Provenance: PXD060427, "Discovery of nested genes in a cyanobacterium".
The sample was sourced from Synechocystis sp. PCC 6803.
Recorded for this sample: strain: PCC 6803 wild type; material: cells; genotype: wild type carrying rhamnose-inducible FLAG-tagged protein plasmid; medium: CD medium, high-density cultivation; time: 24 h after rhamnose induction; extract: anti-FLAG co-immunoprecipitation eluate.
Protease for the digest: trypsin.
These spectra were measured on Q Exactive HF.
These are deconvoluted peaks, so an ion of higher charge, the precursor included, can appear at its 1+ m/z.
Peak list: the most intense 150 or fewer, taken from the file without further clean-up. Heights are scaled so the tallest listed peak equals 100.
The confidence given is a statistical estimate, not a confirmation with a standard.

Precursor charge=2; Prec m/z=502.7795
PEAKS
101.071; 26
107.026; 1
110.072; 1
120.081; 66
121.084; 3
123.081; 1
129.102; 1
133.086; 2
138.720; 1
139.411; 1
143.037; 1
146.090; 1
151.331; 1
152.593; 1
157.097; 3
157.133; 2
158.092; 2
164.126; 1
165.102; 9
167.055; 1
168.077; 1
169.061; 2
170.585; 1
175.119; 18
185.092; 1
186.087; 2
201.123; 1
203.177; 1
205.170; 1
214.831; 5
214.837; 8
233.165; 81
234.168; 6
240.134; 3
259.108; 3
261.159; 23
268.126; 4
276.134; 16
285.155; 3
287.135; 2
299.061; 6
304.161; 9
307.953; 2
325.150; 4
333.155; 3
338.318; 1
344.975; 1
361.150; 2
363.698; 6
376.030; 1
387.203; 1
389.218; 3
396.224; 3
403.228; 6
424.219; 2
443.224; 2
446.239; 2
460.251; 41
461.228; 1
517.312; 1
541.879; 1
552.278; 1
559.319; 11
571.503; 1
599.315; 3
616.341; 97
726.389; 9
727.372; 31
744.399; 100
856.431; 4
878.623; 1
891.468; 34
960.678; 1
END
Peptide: IFQGVGVER (near certain)
Molecular formula: C45H73N13O13
Mass error: -0.6 ppm
Explained intensity: 88%
Bond coverage: 8 of 8
From protein: Large ribosomal subunit protein bL19 (rplS, P36239)
Location: 68-76
Taxon: Synechocystis sp.
Neutral mass: 1003.544 Da
Ion assignments: 101.071 is immonium Q | 120.081 is immonium F | 121.084 is immonium F isotope | 129.102 is internal-GV-CO | 157.097 is internal-GV | 158.092 is y1-NH3 | 175.119 is y1 | 186.087 is internal-QG | 233.165 is a2 | 234.168 is a2 isotope | 261.159 is b2 | 276.134 is internal-FQ | 285.155 is internal-QGV | 287.135 is y2-NH3 | 304.161 is y2 | 333.155 is internal-FQG | 363.698 is y7-H2O++ | 389.218 is b3 | 403.228 is y3 | 443.224 is y4-NH3 | 446.239 is b4 | 460.251 is y4 | 559.319 is y5 | 599.315 is y6-NH3 | 616.341 is y6 | 726.389 is y7-H2O | 727.372 is y7-NH3 | 744.399 is y7 | 891.468 is y8